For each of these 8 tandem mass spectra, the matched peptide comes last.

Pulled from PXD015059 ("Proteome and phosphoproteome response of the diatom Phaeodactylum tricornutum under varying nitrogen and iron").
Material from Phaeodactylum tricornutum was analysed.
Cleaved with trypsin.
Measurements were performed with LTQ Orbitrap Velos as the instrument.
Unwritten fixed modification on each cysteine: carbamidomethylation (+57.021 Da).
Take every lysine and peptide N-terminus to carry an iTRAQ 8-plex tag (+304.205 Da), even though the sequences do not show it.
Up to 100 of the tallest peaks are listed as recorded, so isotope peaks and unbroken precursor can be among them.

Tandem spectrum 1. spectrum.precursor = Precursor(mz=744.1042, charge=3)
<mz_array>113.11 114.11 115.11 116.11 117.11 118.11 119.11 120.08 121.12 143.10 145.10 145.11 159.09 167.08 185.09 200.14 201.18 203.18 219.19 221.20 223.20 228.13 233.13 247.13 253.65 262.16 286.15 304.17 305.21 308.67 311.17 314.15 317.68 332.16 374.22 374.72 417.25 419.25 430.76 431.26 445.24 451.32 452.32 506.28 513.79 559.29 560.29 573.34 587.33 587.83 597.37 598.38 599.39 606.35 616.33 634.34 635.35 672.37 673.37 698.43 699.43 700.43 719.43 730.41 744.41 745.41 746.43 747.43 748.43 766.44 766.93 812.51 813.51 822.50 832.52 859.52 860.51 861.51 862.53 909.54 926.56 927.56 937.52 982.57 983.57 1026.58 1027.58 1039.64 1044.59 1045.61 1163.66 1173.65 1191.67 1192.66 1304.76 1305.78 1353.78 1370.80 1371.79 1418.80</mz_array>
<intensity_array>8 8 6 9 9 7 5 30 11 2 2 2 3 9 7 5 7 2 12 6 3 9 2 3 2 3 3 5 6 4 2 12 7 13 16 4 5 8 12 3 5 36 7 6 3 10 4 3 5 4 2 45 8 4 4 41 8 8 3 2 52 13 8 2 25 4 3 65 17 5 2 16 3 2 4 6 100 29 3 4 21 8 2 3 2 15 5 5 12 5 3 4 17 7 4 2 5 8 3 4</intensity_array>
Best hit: NSQILPSFLNLTFK
ID confidence: 99%
Alternatives: none found
Calculated mass: 2229.2983 Da; Measured neutral mass: 2229.291 Da
Peak assignments:
mz,ion
113.11,tag reporter
114.11,tag reporter
115.11,tag reporter
116.11,tag reporter
117.11,tag reporter
118.11,tag reporter
119.11,tag reporter
121.12,tag reporter
167.08,internal-PS-H2O
185.09,internal-PS
200.14,internal-LN-CO
228.13,internal-LN
305.21,tag ion
314.15,internal-PSF-H2O
332.16,internal-PSF
419.25,b1
445.24,internal-LPSF
451.32,y1
452.32,y1 M+1
506.28,b2
559.29,internal-PSFLN
560.29,internal-PSFLN M+1
598.38,y2
599.39,y2 M+1
606.35,a3
616.33,b3-H2O
634.34,b3
635.35,b3 M+1
672.37,internal-PSFLNL
673.37,internal-PSFLNL M+1
699.43,y3
700.43,y3 M+1
719.43,a4
730.41,b4-NH3
747.43,b4
748.43,b4 M+1
812.51,y4
813.51,y4 M+1
832.52,a5
860.51,b5
861.51,b5 M+1
909.54,y5-NH3
926.56,y5
927.56,y5 M+1
1026.58,b7-H2O
1027.58,b7-H2O M+1
1039.64,y6
1044.59,b7
1173.65,b8-H2O
1191.67,b8
1304.76,b9
1353.78,y9-NH3
1370.80,y9
1371.79,y9 M+1
1418.80,b10

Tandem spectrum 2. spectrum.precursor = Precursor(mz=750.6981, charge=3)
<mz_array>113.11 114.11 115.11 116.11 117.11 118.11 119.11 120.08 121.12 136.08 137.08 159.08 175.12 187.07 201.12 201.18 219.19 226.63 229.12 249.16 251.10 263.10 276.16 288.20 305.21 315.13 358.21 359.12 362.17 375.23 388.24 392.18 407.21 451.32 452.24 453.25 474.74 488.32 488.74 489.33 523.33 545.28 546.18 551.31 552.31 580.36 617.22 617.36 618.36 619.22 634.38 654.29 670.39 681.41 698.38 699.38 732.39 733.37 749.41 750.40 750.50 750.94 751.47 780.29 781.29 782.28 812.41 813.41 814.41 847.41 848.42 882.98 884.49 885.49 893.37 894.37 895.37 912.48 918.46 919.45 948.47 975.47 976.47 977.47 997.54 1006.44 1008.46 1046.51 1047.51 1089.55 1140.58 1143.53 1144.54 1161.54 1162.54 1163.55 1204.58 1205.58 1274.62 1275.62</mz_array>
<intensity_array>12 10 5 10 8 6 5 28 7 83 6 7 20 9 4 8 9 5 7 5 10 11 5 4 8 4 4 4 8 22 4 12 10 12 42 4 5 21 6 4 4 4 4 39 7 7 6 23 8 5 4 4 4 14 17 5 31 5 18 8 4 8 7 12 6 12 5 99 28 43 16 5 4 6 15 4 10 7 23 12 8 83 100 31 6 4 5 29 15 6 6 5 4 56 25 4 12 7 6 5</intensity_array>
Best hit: M(ox)VFDYLDAGADDEISLR
ID confidence: 99%
Alternatives: none found
Calculated mass: 2249.0829 Da; Source protein: FMN hydroxy acid dehydrogenase domain-containing protein (PTTT1_LOCUS47036, A0A8J9SF58); Measured neutral mass: 2249.072 Da
Peak assignments:
mz,ion
113.11,tag reporter
114.11,tag reporter
115.11,tag reporter
116.11,tag reporter
117.11,tag reporter
118.11,tag reporter
119.11,tag reporter
121.12,tag reporter
136.08,imm Y
137.08,imm Y M+1
159.08,internal-DA-CO
175.12,y1
187.07,internal-DA
201.12,internal-IS
229.12,internal-LD
263.10,internal-FD
288.20,y2
305.21,tag ion
315.13,internal-DAGA
359.12,internal-GADD
362.17,internal-VFD
375.23,y3
392.18,internal-DYL
452.24,b1
453.25,b1 M+1
488.32,y4
489.33,y4 M+1
523.33,a2
551.31,b2
552.31,b2 M+1
617.36,y5
618.36,y5 M+1
634.38,b3-CH4SO
670.39,a3
698.38,b3
699.38,b3 M+1
732.39,y6
749.41,b4-CH4SO
813.41,b4
814.41,b4 M+1
847.41,y7
848.42,y7 M+1
912.48,b5-CH4SO
918.46,y8
919.45,y8 M+1
948.47,a5
975.47,y9
976.47,b5
977.47,b5 M+1
1046.51,y10
1047.51,y10 M+1
1089.55,b6
1140.58,b7-CH4SO
1143.53,y11-H2O
1144.54,y11-H2O M+1
1161.54,y11
1162.54,y11 M+1
1163.55,y11 M+2
1204.58,b7
1205.58,b7 M+1
1274.62,y12
1275.62,y12 M+1

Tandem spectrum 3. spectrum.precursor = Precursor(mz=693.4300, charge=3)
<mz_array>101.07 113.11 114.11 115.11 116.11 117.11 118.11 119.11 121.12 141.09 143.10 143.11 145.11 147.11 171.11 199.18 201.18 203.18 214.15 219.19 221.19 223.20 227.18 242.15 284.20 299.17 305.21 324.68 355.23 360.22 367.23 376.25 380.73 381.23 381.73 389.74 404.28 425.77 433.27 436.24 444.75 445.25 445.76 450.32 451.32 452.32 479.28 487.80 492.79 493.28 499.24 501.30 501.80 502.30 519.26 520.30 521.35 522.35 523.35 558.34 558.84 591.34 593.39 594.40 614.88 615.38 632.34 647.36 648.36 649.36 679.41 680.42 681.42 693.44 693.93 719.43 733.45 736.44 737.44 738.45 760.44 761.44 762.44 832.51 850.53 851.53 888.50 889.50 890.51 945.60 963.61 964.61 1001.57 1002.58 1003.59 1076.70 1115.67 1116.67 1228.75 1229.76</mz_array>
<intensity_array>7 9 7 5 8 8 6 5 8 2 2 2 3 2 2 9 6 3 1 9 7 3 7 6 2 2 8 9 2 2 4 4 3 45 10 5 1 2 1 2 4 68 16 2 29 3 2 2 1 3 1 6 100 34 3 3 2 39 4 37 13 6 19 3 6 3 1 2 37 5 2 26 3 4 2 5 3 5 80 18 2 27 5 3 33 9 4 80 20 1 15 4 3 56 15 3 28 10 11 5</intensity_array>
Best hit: AGSAGIQLLLIGSAAK
ID confidence: 99%
Alternatives: none found
Calculated mass: 2077.2720 Da; Source protein: ubiquitinyl hydrolase 1 (PTTT1_LOCUS21965, A0A8J9S6J5); Measured neutral mass: 2077.268 Da
Peak assignments:
mz,ion
101.07,imm Q
113.11,tag reporter
114.11,tag reporter
115.11,tag reporter
116.11,tag reporter
117.11,tag reporter
118.11,tag reporter
119.11,tag reporter
121.12,tag reporter
171.11,internal-GI
199.18,internal-LL-CO
214.15,internal-IQ-CO
227.18,internal-LL
242.15,internal-IQ
299.17,internal-GIQ
305.21,tag ion
355.23,internal-IQL
360.22,y5-H2O²⁺
376.25,b1
425.77,y6²⁺
433.27,b2
451.32,y1
452.32,y1 M+1
520.30,b3
522.35,y2
523.35,y2 M+1
591.34,b4
593.39,y3
594.40,y3 M+1
648.36,b5
649.36,b5 M+1
680.42,y4
681.42,y4 M+1
719.43,y5-H2O
733.45,a6
737.44,y5
738.45,y5 M+1
761.44,b6
762.44,b6 M+1
832.51,y6-H2O
850.53,y6
851.53,y6 M+1
889.50,b7
890.51,b7 M+1
945.60,y7-H2O
963.61,y7
964.61,y7 M+1
1002.58,b8
1003.59,b8 M+1
1076.70,y8
1115.67,b9
1116.67,b9 M+1
1228.75,b10
1229.76,b10 M+1

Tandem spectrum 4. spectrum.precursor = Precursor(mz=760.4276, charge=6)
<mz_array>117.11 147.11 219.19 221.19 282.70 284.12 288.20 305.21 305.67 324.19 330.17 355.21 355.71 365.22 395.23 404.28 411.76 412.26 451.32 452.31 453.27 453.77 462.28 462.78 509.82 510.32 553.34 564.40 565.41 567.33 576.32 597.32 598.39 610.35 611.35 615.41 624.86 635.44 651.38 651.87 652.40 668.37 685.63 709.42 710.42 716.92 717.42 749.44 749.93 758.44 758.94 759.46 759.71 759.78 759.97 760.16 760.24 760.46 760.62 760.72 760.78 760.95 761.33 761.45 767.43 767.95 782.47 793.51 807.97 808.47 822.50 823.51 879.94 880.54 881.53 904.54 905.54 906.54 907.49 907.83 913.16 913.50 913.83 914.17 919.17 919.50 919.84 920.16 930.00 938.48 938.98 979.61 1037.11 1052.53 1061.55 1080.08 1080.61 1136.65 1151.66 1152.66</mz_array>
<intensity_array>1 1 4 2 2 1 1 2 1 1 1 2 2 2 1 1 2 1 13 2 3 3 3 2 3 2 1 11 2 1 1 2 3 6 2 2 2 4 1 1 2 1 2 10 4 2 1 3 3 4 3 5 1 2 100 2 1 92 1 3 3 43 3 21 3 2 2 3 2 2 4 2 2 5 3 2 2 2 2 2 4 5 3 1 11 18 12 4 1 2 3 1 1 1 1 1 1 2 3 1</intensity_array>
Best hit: SFAVLTLDPALTVAVPEGTVISGKNEDGSTVSGTALK
ID confidence: 90%
Alternatives: none found
Calculated mass: 4556.5357 Da; Source protein: Uncharacterized protein (PTTT1_LOCUS39312, A0A8J9TIT4); Measured neutral mass: 4556.522 Da
Peak assignments:
mz,ion
117.11,tag reporter
282.70,y2²⁺
284.12,internal-DPA
330.17,internal-TLD
451.32,y1
452.31,y1 M+1
564.40,y2
565.41,y2 M+1
597.32,internal-PEGTVI
610.35,b3
611.35,b3 M+1
635.44,y3
709.42,b4
710.42,b4 M+1
793.51,y5
822.50,b5
823.51,b5 M+1
880.54,y6
905.54,b6-H2O
906.54,b6-H2O M+1
919.17,y22³⁺
919.50,y22³⁺ M+1
919.84,y22³⁺ M+2
979.61,y7
1080.08,y16²⁺
1136.65,y17²⁺
1151.66,b8
1152.66,b8 M+1

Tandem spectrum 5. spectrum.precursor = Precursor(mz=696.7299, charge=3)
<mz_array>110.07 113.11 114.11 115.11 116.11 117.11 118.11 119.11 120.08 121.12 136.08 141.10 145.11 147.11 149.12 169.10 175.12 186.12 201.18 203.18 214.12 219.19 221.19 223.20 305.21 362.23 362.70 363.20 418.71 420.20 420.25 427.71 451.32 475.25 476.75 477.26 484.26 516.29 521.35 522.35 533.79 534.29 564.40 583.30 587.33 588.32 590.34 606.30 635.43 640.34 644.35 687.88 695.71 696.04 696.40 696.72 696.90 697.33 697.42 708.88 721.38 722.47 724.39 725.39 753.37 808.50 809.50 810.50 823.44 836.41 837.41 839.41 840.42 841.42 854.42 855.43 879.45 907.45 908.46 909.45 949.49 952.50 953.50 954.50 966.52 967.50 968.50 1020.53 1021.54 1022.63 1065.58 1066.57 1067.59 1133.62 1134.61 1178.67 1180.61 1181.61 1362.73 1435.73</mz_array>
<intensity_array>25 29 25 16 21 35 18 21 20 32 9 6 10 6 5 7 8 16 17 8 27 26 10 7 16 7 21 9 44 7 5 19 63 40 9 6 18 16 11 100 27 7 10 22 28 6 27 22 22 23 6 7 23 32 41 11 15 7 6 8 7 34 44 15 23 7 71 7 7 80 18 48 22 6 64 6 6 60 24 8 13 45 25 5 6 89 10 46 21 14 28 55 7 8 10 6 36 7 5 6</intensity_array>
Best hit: DADFTLVNVSSIAK
ID confidence: 99%
Alternatives: none found
Calculated mass: 2087.1724 Da; Source protein: Calponin-homology (CH) domain-containing protein (PHATRDRAFT_45285, B7FX51); Measured neutral mass: 2087.168 Da
Peak assignments:
mz,ion
113.11,tag reporter
114.11,tag reporter
115.11,tag reporter
116.11,tag reporter
117.11,tag reporter
118.11,tag reporter
119.11,tag reporter
121.12,tag reporter
186.12,internal-VN-CO
214.12,internal-VN
305.21,tag ion
451.32,y1
522.35,y2
606.30,b3
635.43,y3
722.47,y4
753.37,b4
809.50,y5
810.50,y5 M+1
836.41,b5-H2O
837.41,b5-H2O M+1
854.42,b5
855.43,b5 M+1
949.49,b6-H2O
967.50,b6
968.50,b6 M+1
1066.57,b7
1180.61,b8
1181.61,b8 M+1
1435.73,b11-H2O

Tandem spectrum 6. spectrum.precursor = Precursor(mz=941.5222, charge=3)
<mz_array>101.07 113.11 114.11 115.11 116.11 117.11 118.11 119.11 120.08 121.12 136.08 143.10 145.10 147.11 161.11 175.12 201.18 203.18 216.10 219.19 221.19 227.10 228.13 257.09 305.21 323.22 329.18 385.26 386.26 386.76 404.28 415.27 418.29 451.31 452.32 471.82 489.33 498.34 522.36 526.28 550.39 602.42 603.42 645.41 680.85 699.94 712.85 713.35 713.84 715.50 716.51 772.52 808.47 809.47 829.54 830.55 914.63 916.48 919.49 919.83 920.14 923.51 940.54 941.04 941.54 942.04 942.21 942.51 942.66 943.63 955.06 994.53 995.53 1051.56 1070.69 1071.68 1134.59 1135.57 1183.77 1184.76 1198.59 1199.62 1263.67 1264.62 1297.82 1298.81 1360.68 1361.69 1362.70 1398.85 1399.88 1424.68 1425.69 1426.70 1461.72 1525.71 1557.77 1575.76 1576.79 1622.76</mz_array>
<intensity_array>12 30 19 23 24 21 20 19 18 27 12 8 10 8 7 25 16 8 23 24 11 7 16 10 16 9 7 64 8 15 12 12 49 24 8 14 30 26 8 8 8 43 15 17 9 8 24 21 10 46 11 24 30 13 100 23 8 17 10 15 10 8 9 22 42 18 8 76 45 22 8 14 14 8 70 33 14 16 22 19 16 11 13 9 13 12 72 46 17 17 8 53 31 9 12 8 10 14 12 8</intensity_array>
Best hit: IALLGGIQINTPEGM(ox)ADYFLPLR
ID confidence: 99%
Alternatives: none found
Calculated mass: 2821.5355 Da; Source protein: Limiting CO2-inducible protein B/C beta carbonyic anhydrase domain-containing protein (pt32401, A0A173M023); Measured neutral mass: 2821.545 Da
Peak assignments:
mz,ion
101.07,imm Q
113.11,tag reporter
114.11,tag reporter
115.11,tag reporter
116.11,tag reporter
117.11,tag reporter
118.11,tag reporter
119.11,tag reporter
121.12,tag reporter
136.08,imm Y
175.12,y1
216.10,internal-NT
227.10,internal-PE
228.13,internal-IN
329.18,internal-INT
385.26,y3
418.29,b1
489.33,b2
498.34,y4
602.42,b3
603.42,b3 M+1
645.41,y5
680.85,y12-CH4SO²⁺
712.85,y12²⁺
713.35,y12²⁺ M+1
715.50,b4
772.52,b5
808.47,y6
809.47,y6 M+1
829.54,b6
830.55,b6 M+1
923.51,y7
994.53,y8
995.53,y8 M+1
1070.69,b8
1071.68,b8 M+1
1134.59,y10-CH4SO
1183.77,b9
1198.59,y10
1297.82,b10
1298.81,b10 M+1
1360.68,y12-CH4SO
1361.69,y12-CH4SO M+1
1362.70,y12-CH4SO M+2
1398.85,b11
1424.68,y12
1425.69,y12 M+1
1426.70,y12 M+2
1525.71,y13
1622.76,y14-NH3

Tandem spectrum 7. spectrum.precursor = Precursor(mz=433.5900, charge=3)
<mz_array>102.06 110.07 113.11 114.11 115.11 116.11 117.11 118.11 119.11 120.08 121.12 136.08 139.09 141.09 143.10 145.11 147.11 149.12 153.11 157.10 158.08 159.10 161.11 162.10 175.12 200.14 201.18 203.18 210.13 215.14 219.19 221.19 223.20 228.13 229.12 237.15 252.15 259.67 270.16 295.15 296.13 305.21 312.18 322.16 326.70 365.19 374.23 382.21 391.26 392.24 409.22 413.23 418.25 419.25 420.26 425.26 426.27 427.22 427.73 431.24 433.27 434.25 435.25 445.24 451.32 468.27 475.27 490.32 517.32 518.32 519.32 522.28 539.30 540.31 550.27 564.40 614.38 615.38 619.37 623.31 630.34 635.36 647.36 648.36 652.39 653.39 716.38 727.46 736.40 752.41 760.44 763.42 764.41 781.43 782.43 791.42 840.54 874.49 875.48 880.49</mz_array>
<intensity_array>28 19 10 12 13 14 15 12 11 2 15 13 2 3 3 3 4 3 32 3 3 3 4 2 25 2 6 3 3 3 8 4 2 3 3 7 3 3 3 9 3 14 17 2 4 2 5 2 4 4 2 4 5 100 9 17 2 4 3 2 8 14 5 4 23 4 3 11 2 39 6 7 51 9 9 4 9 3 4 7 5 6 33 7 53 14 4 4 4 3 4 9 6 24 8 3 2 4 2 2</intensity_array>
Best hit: NVELNIHR
ID confidence: 99%
Alternatives: none found
Calculated mass: 1297.7409 Da; Source protein: Aspartyl-tRNA synthetase (PTTT1_LOCUS49232, A0A8J9TF04); Measured neutral mass: 1297.748 Da
Peak assignments:
mz,ion
102.06,imm E
110.07,imm H
113.11,tag reporter
114.11,tag reporter
115.11,tag reporter
116.11,tag reporter
117.11,tag reporter
118.11,tag reporter
119.11,tag reporter
121.12,tag reporter
175.12,y1
200.14,internal-LN-CO
228.13,internal-LN
229.12,internal-VE
270.16,y4²⁺
295.15,y2-NH3
312.18,y2
326.70,y5²⁺
365.19,internal-NIH
382.21,y6-H2O²⁺
391.26,a1
419.25,b1
420.26,b1 M+1
425.26,y3
426.27,y3 M+1
490.32,a2
518.32,b2
519.32,b2 M+1
522.28,y4-NH3
539.30,y4
540.31,y4 M+1
619.37,a3
630.34,b3-NH3
635.36,y5-NH3
647.36,b3
648.36,b3 M+1
652.39,y5
653.39,y5 M+1
760.44,b4
763.42,y6-H2O
764.41,y6-NH3
781.43,y6
782.43,y6 M+1
874.49,b5
880.49,y7

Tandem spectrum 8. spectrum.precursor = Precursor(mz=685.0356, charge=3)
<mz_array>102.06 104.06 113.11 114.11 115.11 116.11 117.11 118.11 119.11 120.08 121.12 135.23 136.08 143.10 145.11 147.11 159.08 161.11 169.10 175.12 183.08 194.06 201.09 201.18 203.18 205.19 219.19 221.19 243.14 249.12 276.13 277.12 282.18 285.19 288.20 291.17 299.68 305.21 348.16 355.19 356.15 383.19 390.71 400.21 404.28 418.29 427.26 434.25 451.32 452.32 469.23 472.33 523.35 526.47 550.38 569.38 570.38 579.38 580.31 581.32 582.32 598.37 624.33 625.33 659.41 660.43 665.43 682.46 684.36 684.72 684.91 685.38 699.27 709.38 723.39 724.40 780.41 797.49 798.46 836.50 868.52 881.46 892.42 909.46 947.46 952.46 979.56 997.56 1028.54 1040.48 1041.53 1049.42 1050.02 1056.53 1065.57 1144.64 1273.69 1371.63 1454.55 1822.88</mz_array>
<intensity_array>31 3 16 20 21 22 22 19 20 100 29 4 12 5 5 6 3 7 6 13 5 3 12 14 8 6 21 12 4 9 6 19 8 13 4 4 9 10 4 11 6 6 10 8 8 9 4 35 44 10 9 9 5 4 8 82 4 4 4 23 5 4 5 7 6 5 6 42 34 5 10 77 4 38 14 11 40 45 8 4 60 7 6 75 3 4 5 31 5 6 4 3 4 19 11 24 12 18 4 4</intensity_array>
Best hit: EFQAEFEADLPAILR
ID confidence: 99%
Alternatives: none found
Calculated mass: 2052.0835 Da; Source protein: Nucleotide exchange factor SIL1 (PTTT1_LOCUS52205, A0A8J9X915); Measured neutral mass: 2052.085 Da
Peak assignments:
mz,ion
102.06,imm E
113.11,tag reporter
114.11,tag reporter
115.11,tag reporter
116.11,tag reporter
117.11,tag reporter
118.11,tag reporter
119.11,tag reporter
121.12,tag reporter
169.10,internal-PA
175.12,y1
183.08,internal-AE-H2O
201.09,internal-AE
249.12,internal-EF-CO
276.13,internal-FQ
277.12,internal-EF
282.18,internal-LPA
285.19,y5²⁺
288.20,y2
305.21,tag ion
434.25,b1
472.33,y4
569.38,y5
570.38,y5 M+1
581.32,b2
665.43,y6-NH3
682.46,y6
709.38,b3
780.41,b4
797.49,y7
868.52,y8
881.46,a5
892.42,b5-NH3
909.46,b5
979.56,y9-H2O
997.56,y9
1028.54,a6
1056.53,b6
1144.64,y10
1273.69,y11
1371.63,b9